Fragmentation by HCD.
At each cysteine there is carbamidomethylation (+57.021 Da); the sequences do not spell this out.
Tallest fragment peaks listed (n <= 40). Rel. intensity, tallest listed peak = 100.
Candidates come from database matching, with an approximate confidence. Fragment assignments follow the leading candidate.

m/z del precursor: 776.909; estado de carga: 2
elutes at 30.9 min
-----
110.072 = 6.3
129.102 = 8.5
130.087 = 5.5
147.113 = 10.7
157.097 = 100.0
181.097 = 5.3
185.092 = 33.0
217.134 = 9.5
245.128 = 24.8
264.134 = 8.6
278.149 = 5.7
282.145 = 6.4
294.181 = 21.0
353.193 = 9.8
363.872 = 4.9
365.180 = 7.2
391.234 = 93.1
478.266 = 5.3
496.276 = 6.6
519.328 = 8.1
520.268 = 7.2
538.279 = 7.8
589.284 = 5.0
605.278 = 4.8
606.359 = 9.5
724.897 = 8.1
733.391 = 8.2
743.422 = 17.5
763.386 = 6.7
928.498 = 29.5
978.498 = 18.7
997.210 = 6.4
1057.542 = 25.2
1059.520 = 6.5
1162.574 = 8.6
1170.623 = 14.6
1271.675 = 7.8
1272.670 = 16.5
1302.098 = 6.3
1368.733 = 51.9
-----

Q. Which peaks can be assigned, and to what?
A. y(1) +K at 147.113, y(2) +F at 294.181, y(3) +P at 391.234, y(4) +K at 519.328, y(5) +S at 606.359, y(6) +H at 743.422, y(8) +GQ at 928.498, y(9) +E at 1057.542, y(10) +L at 1170.623, y(11) +T at 1271.675, y(12) +P at 1368.733, y(13)²⁺ +P at 733.391, b(2) +SP at 185.092, b(3) +P at 282.145, b(5) +TL at 496.276, b(11) at 1162.574, y(1)-H2O at 129.102, y(1)-NH3 at 130.087, y(9)-H2O²⁺ at 520.268, b(3)-H2O at 264.134, b(4)-H2O at 365.180, b(5)-H2O at 478.266, a(2) at 157.097, int PF-CO at 217.134, int PF at 245.128, int HSK at 353.193, imm(H) at 110.072

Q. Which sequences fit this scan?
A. SPPTLEGQHSKPFK, confident, 99%

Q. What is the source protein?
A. Serine/threonine-protein kinase 25 (STK25, O00506), residues 231 to 244.